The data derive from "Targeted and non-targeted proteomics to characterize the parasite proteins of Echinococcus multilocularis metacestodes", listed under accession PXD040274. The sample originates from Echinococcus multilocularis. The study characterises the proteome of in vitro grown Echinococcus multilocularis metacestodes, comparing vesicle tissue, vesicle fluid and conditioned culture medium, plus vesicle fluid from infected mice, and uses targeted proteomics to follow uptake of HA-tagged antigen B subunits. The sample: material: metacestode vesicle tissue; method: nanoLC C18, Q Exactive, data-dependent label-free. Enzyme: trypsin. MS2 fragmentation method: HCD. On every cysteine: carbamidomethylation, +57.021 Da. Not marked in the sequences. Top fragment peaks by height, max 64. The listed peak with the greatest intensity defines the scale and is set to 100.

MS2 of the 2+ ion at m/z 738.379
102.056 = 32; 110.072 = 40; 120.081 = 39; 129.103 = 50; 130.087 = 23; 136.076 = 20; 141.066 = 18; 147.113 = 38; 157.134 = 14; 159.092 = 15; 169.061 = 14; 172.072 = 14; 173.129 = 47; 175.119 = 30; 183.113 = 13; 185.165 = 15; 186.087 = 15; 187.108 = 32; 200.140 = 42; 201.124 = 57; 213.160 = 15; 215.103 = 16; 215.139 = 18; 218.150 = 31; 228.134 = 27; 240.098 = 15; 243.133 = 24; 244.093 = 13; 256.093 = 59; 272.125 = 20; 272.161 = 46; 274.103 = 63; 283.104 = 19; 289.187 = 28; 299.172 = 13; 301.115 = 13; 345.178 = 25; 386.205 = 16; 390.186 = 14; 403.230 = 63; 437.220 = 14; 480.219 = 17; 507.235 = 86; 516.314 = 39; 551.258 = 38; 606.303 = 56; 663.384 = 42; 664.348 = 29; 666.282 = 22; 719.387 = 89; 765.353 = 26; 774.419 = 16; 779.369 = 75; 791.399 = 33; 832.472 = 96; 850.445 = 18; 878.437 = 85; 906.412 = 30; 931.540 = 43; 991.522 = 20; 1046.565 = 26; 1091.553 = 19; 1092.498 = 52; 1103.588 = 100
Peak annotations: 175.12 y1, 507.24 y5, 606.30 y6, 719.39 y7, 832.47 y8, 931.54 y9, 1046.57 y10, 1103.59 y11, 274.10 b3, 141.07 b2-H2O, 256.09 b3-H2O, 272.13 int. DVG
Call: ASDVGDVILVGGMSR
Confidence: 99%
Elemental formula: C61H106N18O22S
Calculated monoisotopic mass: 1474.7450 Da
Matched intensity: 32%
Bonds covered: 9 of 14
From protein: Heat shock protein 70 (EmuJ_001065400, A0A068YL31)
Protein positions: 354-368
Organism: Echinococcus multilocularis
Measured neutral mass: 1474.743 Da
Order not shown by the fragments: A1-D3, G11-S14
Likely interfering peptide: LGEHNIDVLEGNEQFINAAK [z=3] - 147.11 y1, 218.15 y2, 289.19 y3, 403.23 y4, 516.31 y5, 551.26 b5, 663.38 y6, 779.37 b7, 878.44 b8, 991.52 b9, 1091.55 y10